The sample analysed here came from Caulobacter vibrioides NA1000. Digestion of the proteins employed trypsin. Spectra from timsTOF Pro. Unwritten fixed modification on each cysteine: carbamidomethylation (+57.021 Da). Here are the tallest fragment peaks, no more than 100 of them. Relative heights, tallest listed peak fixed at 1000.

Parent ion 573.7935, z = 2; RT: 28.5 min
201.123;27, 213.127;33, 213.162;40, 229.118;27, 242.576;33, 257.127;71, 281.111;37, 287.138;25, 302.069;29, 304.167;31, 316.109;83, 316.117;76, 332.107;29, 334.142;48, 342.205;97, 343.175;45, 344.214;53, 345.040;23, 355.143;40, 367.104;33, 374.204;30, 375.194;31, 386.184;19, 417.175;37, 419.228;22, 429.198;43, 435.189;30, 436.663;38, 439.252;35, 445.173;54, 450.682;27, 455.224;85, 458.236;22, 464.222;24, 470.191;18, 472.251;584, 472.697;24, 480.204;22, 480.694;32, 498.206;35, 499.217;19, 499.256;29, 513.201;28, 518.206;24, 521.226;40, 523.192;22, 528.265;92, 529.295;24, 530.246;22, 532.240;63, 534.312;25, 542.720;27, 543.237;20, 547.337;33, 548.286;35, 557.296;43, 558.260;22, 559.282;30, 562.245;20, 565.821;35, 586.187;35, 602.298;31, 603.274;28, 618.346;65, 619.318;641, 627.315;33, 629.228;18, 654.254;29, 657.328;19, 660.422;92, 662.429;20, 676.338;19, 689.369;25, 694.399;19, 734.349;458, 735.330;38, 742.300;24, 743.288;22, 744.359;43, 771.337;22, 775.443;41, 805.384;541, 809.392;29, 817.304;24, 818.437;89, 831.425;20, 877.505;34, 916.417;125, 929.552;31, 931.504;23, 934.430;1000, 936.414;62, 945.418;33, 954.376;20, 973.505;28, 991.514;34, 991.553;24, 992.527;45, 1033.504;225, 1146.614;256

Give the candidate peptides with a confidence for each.
LVEADFPAER
Probability correct: 99%
Not ruled out: -

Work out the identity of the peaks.
m/z 201.123: int(VE-CO)
m/z 213.162: b2+
m/z 229.118: int(VE)
m/z 287.138: y2-NH3+
m/z 304.167: y2+
m/z 316.117: int(EAD)
m/z 334.142: int(ADF)
m/z 342.205: b3+
m/z 375.194: y3+
m/z 455.224: y4-NH3+
m/z 472.251: y4+
m/z 528.265: b5+
m/z 602.298: y5-NH3+
m/z 619.318: y5+
m/z 657.328: b6-H2O+
m/z 734.349: y6+
m/z 805.384: y7+
m/z 916.417: y8-H2O+
m/z 934.430: y8+
m/z 1033.504: y9+
Apparently also in the isolation window: GVDTDIFKPR (2+), giving y4+ 547.337, y5+ 660.422, y6+ 775.443, b9+ 973.505